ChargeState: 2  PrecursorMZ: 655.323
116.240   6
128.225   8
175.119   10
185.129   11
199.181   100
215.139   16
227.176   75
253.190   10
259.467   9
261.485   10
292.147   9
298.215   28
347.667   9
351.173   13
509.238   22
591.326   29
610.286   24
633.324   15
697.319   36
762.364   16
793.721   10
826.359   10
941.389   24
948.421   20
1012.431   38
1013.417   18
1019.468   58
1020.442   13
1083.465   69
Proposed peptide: ILAADESTGTM(ox)GK (very high)
Chemical formula: C53H92N14O22S; Calculated mass: 1308.6231 Da; Intensity explained: 75%; Bonds covered: 8 of 12; Measured neutral mass: 1308.631 Da; Peptide ends: one end was not made by the enzyme; Residues whose order the peaks leave open: G9-T10, M11-K13
Identified fragments:
m/z 351.173: y3
m/z 509.238: y5
m/z 610.286: y6
m/z 697.319: y7
m/z 826.359: y8
m/z 941.389: y9
m/z 1012.431: y10
m/z 1083.465: y11
m/z 227.176: b2
m/z 298.215: b3
m/z 633.324: y7-CH4SO
m/z 762.364: y8-CH4SO
m/z 1019.468: y11-CH4SO
m/z 199.181: a2
m/z 185.129: int. LA

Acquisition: The protein sample was treated with trypsin for digestion. Tandem mass spectra were obtained on Orbitrap Fusion Lumos.